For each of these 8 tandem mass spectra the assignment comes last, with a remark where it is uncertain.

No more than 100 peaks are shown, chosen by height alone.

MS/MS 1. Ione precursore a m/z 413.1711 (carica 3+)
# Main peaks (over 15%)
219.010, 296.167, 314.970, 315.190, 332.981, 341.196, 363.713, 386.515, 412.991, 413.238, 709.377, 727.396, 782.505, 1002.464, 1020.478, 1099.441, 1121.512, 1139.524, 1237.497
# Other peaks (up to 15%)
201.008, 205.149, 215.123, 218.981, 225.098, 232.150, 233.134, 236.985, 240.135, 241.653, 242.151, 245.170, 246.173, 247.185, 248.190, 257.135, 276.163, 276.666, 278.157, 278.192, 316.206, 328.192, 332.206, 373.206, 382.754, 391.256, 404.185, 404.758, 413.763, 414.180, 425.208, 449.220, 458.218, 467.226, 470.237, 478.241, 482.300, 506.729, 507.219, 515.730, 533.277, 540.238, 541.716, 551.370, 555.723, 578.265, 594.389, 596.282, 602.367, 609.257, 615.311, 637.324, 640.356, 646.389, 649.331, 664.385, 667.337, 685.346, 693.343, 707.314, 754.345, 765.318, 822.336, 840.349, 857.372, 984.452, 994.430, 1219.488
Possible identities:
1) HSGS[+79.9663]R[+6.0201]SDEDR[+6.0201] [35%]
2) HS[+79.9663]GSR[+6.0201]SDEDR[+6.0201] [25%]
3) HSGSR[+6.0201]S[+79.9663]DEDR[+6.0201] [20%]
Positional isomers that this scan does not fully resolve.
Peak assignments, assuming the first: 296.167 = y(2) +DR[+6.0201], 425.208 = y(3) +E, 540.238 = y(4) +D, 225.098 = b(2) +HS, 278.157 = y(2)-18, 609.257 = y(5)-18, 458.218 = y(8)-98(2+), 1002.464 = y(9)-98, 541.716 = y(9)-18(2+), 257.135 = b(5)-98(2+), 1237.497 = precursor

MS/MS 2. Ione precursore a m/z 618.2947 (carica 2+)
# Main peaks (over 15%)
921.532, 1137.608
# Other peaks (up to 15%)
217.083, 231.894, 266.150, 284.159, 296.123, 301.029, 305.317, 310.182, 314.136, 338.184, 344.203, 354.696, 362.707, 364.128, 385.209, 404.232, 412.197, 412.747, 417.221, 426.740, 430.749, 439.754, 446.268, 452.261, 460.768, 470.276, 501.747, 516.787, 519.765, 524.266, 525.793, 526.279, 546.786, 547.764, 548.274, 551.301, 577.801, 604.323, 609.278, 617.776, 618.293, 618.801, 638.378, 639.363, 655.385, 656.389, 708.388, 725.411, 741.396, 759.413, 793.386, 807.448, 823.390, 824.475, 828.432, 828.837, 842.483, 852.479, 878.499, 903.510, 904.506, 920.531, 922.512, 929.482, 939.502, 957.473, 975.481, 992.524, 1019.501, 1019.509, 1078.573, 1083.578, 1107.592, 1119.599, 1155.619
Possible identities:
1) SEPVS[+79.9663]PSR[+6.0201]ER[+6.0201] [99%]
Peak assignments: 310.182 = y(2) +ER[+6.0201], 656.389 = y(5) +PSR[+6.0201], 823.390 = y(6) +S[+79.9663], 412.197 = y(6)(2+), 1019.509 = y(8) +PV, 217.083 = b(2) +SE, 314.136 = b(3) +P, 638.378 = y(5)-18, 639.363 = y(5)-17, 725.411 = y(6)-98, 824.475 = y(7)-98, 412.747 = y(7)-98(2+), 921.532 = y(8)-98, 501.747 = y(8)-17(2+), 525.793 = y(9)-98(2+), 296.123 = b(3)-18, 828.432 = b(8)-98, 957.473 = b(9)-98, 609.278 = precursor-18(2+), 618.293 = precursor(2+), 364.128 = int. PVS[+79.9663]

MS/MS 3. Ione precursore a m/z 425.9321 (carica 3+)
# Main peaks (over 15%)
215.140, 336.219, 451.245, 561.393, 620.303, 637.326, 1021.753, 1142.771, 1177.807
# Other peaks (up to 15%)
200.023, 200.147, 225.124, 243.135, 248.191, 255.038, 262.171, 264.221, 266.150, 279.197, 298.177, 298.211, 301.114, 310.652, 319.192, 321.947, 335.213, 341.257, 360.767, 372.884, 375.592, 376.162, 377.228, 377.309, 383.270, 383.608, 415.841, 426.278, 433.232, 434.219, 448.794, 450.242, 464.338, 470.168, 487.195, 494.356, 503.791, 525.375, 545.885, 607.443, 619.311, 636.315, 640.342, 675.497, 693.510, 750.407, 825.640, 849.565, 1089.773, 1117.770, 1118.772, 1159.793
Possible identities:
1) SS[+79.9663]PVK[+4.0251]K[+4.0251]PSLLK[+4.0251] [85%]
2) S[+79.9663]SPVK[+4.0251]K[+4.0251]PSLLK[+4.0251] [15%]
Positional isomers that this scan does not fully resolve.
Peak assignments, assuming the first: 264.221 = y(2) +LK[+4.0251], 377.309 = y(3) +L, 464.338 = y(4) +S, 561.393 = y(5) +P, 693.510 = y(6) +K[+4.0251], 825.640 = y(7) +K[+4.0251], 1021.753 = y(9) +PV, 341.257 = y(9)(3+), 255.038 = b(2) +SS[+79.9663], 450.242 = b(8)(2+), 675.497 = y(6)-18, 545.885 = y(10)-98(2+)

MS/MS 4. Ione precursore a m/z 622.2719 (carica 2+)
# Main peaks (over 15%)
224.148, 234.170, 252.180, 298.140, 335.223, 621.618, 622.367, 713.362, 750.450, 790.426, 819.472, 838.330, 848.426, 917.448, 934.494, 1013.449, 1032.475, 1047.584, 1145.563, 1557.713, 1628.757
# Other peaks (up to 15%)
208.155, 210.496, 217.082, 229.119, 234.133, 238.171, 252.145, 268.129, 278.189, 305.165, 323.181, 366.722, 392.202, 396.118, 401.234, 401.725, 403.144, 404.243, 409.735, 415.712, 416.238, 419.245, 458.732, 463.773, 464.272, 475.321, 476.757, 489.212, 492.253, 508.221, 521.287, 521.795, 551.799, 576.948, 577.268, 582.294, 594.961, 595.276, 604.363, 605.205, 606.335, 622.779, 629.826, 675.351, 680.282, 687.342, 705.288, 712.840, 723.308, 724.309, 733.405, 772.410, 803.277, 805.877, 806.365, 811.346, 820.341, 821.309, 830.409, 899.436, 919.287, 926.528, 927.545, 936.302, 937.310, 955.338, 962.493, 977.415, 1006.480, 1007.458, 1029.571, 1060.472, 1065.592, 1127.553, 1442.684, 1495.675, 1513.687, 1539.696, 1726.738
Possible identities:
1) LDS[+79.9663]PSR[+6.0201]S[+79.9663]PSK[+4.0251] [80%]
2) LDS[+79.9663]PS[+79.9663]R[+6.0201]SPSK[+4.0251] [20%]
Positional isomers that this scan does not fully resolve.
Peak assignments, assuming the first: 238.171 = y(2) +SK[+4.0251], 335.223 = y(3) +P, 848.426 = y(7), 508.221 = y(8)(2+) +S[+79.9663], 229.119 = b(2) +LD, 396.118 = b(3) +S[+79.9663], 404.243 = y(4)-98, 750.450 = y(7)-98, 830.409 = y(7)-18, 415.712 = y(7)-18(2+), 917.448 = y(8)-98, 1032.475 = y(9)-98, 298.140 = b(3)-98, 724.309 = b(6)-18, 811.346 = b(7)-98

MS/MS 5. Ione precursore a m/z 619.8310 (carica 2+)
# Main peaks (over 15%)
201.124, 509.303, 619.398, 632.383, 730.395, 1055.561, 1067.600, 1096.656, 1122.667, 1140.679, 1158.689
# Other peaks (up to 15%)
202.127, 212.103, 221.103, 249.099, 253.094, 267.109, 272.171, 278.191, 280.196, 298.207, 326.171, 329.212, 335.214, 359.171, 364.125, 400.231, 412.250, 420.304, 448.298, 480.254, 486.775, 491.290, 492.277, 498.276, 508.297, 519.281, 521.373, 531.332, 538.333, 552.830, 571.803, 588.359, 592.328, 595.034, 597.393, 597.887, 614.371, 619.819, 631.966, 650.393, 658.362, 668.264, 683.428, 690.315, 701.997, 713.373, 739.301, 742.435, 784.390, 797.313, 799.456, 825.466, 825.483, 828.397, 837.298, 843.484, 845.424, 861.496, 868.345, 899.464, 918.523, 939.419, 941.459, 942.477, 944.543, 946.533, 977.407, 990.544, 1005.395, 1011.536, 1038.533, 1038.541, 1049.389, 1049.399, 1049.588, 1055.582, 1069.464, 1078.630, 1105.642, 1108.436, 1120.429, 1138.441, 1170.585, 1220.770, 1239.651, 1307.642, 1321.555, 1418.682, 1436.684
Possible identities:
1) R[+6.0201]TAITT[+79.9663]PNFK[+4.0251] [90%]
2) R[+6.0201]TAIT[+79.9663]TPNFK[+4.0251] [10%]
Positional isomers that this scan does not fully resolve.
Peak assignments, assuming the first: 298.207 = y(2) +FK[+4.0251], 412.250 = y(3) +N, 509.303 = y(4) +P, 690.315 = y(5) +T[+79.9663], 335.214 = b(3) +R[+6.0201]TA, 448.298 = b(4) +I, 941.459 = b(8), 280.196 = y(2)-18, 491.290 = y(4)-18, 492.277 = y(4)-17, 531.332 = b(5)-18, 632.383 = b(6)-98, 843.484 = b(8)-98, 990.544 = b(9)-98, 420.304 = a(4)

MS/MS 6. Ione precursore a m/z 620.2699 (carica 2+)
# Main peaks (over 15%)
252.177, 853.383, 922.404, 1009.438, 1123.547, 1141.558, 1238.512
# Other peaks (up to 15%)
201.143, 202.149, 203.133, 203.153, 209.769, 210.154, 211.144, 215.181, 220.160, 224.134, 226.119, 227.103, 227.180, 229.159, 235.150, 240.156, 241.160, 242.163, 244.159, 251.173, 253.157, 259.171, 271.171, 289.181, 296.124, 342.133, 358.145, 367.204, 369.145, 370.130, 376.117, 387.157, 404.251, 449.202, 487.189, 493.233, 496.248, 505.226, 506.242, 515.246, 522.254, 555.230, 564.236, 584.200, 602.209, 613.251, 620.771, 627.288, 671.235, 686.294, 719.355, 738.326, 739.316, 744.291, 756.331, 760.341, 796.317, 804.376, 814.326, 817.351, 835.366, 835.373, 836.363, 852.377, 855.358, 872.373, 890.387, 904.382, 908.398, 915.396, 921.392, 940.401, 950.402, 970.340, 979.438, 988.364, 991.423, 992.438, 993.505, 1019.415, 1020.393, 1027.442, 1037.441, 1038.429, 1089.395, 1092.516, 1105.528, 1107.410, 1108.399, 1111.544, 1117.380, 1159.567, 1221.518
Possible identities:
1) K[+4.0251]SS[+79.9663]PEMEDAR[+6.0201] [99%]
Peak assignments: 252.177 = y(2) +AR[+6.0201], 367.204 = y(3) +D, 496.248 = y(4) +E, 627.288 = y(5) +M, 756.331 = y(6) +E, 853.383 = y(7) +P, 1107.410 = y(9) +SS[+79.9663], 220.160 = b(2) +K[+4.0251]S, 387.157 = b(3) +S[+79.9663], 613.251 = b(5) +PE, 744.291 = b(6) +M, 988.364 = b(8) +ED, 235.150 = y(2)-17, 738.326 = y(6)-18, 835.373 = y(7)-18, 836.363 = y(7)-17, 922.404 = y(8)-98, 1009.438 = y(9)-98, 1089.395 = y(9)-18, 505.226 = y(9)-98(2+), 202.149 = b(2)-18, 203.133 = b(2)-17, 289.181 = b(3)-98, 369.145 = b(3)-18, 370.130 = b(3)-17, 890.387 = b(8)-98, 227.103 = int. PE, 358.145 = int. PEM, 376.117 = int. MED, 487.189 = int. PEME, 602.209 = int. PEMED, 203.153 = b(2)-18 M+1

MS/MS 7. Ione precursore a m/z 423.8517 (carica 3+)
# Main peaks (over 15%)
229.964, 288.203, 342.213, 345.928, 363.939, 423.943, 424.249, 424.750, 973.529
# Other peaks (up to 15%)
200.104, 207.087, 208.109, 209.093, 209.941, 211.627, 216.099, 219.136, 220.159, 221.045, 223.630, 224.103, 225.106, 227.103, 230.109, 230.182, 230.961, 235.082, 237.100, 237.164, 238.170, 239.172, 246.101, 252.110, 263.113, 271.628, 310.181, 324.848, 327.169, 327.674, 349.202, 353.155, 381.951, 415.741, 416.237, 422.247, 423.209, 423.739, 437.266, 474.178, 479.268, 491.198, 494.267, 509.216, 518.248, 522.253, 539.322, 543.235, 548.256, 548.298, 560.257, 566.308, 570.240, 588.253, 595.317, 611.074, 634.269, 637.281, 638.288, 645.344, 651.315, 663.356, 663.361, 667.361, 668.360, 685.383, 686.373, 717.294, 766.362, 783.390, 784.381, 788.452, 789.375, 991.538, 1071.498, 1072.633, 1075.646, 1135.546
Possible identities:
1) TNHSS[+79.9663]PEAQSK[+4.0251] [65%]
2) TNHS[+79.9663]SPEAQSK[+4.0251] [20%]
Positional isomers that this scan does not fully resolve.
Peak assignments, assuming the first: 238.170 = y(2) +SK[+4.0251], 437.266 = y(4) +AQ, 219.136 = y(4)(2+), 566.308 = y(5) +E, 663.361 = y(6) +P, 216.099 = b(2) +TN, 353.155 = b(3) +H, 220.159 = y(2)-18, 349.202 = y(3)-17, 548.298 = y(5)-18, 645.344 = y(6)-18, 239.172 = y(2) M+1

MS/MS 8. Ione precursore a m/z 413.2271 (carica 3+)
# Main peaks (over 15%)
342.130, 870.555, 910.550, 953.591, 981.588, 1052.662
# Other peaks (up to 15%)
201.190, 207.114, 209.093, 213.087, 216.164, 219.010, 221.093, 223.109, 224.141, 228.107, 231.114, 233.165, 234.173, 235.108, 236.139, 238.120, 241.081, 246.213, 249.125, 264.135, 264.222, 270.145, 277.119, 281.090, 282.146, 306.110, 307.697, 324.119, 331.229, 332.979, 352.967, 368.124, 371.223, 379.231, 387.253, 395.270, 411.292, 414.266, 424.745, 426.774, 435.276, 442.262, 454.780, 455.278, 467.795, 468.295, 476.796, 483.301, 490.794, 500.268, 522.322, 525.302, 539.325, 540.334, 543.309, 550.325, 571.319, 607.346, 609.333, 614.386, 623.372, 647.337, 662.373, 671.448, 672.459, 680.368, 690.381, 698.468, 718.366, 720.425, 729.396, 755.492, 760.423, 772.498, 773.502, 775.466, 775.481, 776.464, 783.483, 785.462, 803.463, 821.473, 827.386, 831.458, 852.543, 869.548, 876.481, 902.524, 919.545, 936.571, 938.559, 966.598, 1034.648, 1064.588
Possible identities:
1) SVT[+79.9663]PTK[+4.0251]EFLK[+4.0251] [55%]
2) S[+79.9663]VTPTK[+4.0251]EFLK[+4.0251] [40%]
Positional isomers that this scan does not fully resolve.
Peak assignments, assuming the first: 264.222 = y(2) +LK[+4.0251], 411.292 = y(3) +F, 540.334 = y(4) +E, 672.459 = y(5) +K[+4.0251], 773.502 = y(6) +T, 387.253 = y(6)(2+), 870.555 = y(7) +P, 368.124 = b(3) +SVT[+79.9663], 827.386 = b(7), 246.213 = y(2)-18, 522.322 = y(4)-18, 755.492 = y(6)-18, 852.543 = y(7)-18, 426.774 = y(7)-18(2+), 953.591 = y(8)-98, 1052.662 = y(9)-98, 270.145 = b(3)-98, 876.481 = b(8)-98, 249.125 = int. EF-28, 277.119 = int. EF, 281.090 = int. VT[+79.9663], 331.229 = int. PTK[+4.0251], 720.425 = int. PTK[+4.0251]EFL

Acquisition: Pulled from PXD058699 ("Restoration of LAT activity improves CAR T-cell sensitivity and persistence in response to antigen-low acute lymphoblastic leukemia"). Origin (species): Homo sapiens. Peptides were produced with trypsin as the protease. Spectra from Q Exactive HF-X. Charge deconvolution was applied to those fragments whose charge was readable.